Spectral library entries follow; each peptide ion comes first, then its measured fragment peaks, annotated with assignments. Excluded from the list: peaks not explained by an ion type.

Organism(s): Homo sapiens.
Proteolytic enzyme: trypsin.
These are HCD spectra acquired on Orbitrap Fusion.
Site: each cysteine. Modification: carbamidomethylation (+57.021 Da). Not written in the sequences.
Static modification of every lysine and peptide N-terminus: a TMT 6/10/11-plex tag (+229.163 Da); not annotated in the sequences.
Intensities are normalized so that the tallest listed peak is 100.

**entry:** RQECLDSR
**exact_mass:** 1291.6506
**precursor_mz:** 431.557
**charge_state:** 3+
Peak m/z	rel_int	annotation
262.151	100	y_2
516.261	71	b_6^2+
377.178	16	y_3
626.346	14	b_3-NH3
497.304	11	b_2-NH3
175.119	11	y_1
650.293	11	y_5
402.205	10	b_4^2+
490.262	9	y_4
322.190	9	b_3^2+
133.043	8	imm(C(cam))
786.378	7	b_4-NH3
245.124	6	y_2-NH3
158.092	6	y_1-NH3
458.748	5	b_5^2+
386.272	4	b_1
193.639	4	b_1^2+
112.087	4	imm(R-NH3)
779.334	4	y_6
102.055	3	imm(E)
559.782	3	b_7^2+
907.395	3	y_7
643.373	2	b_3
425.555	2	precursor-H2O^3+
244.140	2	y_2-H2O
257.669	2	b_2^2+
249.155	2	b_2-NH3^2+
313.676	2	b_3-NH3^2+
230.170	2	whole tag
633.268	2	y_5-NH3
803.409	2	b_4
389.149	2	int(CLD)
How sure: 0.99

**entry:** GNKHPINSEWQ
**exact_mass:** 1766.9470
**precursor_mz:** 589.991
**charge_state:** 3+
Peak m/z	rel_int	annotation
718.407	100	b_9^2+
448.279	78	b_4^2+
159.092	45	imm(W)
147.076	34	y_1
553.348	26	b_6^2+
610.370	25	b_7^2+
709.900	19	b_9-NH3^2+
316.129	17	y_2-NH3
709.402	16	b_9-H2O^2+
333.156	15	y_2
895.554	15	b_4
653.886	12	b_8^2+
644.881	11	b_8-H2O^2+
230.170	11	whole tag
811.444	8	b_10^2+
496.806	7	b_5^2+
379.750	6	b_3^2+
325.186	6	int(PIN)
110.071	5	imm(H)
867.557	4	a_4
331.125	4	int(NSE)
541.261	4	int(PINSE)
202.083	4	int(NS)
412.219	3	int(PINS)
584.317	3	precursor-NH3^3+
758.494	3	b_3
How sure: 0.99

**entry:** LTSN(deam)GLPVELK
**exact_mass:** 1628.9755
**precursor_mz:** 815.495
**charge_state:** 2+
Peak m/z	rel_int	annotation
230.170	100	whole tag
646.361	72	b_4
984.630	57	y_7
376.275	55	y_1
343.254	42	b_1
703.384	39	b_5
489.360	37	y_2
1287.739	32	y_10
618.403	26	y_3
1141.630	25	b_9
806.493	24	precursor-H2O^2+
315.259	22	a_1
444.301	19	b_2
1012.589	14	b_8
1186.690	13	y_9
1254.715	13	b_10
1099.667	10	y_8
531.335	8	b_3
326.171	6	int(PVE)
927.608	6	y_6
How sure: 0.99